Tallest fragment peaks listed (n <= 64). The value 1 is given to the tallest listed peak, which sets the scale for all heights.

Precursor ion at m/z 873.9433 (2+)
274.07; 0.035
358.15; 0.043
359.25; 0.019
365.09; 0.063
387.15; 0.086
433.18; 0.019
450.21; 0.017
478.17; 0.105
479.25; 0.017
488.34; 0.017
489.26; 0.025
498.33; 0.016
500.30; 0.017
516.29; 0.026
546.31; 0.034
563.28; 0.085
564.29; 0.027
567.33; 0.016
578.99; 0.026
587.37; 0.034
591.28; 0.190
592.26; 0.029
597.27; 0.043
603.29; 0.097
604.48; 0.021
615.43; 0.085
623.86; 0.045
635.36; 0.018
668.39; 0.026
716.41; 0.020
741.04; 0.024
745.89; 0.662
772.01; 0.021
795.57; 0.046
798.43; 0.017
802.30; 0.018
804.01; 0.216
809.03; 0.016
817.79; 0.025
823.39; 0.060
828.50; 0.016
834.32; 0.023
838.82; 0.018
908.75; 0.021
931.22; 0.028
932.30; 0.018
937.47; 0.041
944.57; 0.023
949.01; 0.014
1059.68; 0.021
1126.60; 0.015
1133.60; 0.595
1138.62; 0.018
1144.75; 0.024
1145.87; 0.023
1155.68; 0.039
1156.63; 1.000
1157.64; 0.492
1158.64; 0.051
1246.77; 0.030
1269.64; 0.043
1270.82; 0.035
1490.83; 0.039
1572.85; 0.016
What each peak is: 1156.63 -> y10, 1157.64 -> y10 13C, 591.28 -> b5, 478.17 -> b4, 603.29 -> y5, 563.28 -> a5, 365.09 -> b3, 1269.64 -> y11, 1270.82 -> y11 13C, 592.26 -> b5 13C, 578.99 -> y10^2, 1144.75 -> b10, 944.57 -> b8, 772.01 -> y13^2, 604.48 -> y5 13C, 716.41 -> y6, 359.25 -> y3, 488.34 -> y4, 479.25 -> b4 13C
Call: GFC(cam)LIPQQSIN(deam)EAIR
Confidence: 0.95
Alternatives: n/a
Mods: carbamidomethylation on C3 and deamidation on N11
Intensity explained: 46%

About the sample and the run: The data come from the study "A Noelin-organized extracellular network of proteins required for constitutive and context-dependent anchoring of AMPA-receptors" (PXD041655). The study's record names Mus musculus and Rattus norvegicus. Recorded for this sample: method: Orbitrap Elite, nanoLC-MS/MS, CID top-10, positive; genotype: wild type; treatment: affinity purification with anti-GluA1-4 antibody mix. Digestion was done with trypsin. Which fragmentation method? CID. Fragment m/z values are accurate only to about 0.5.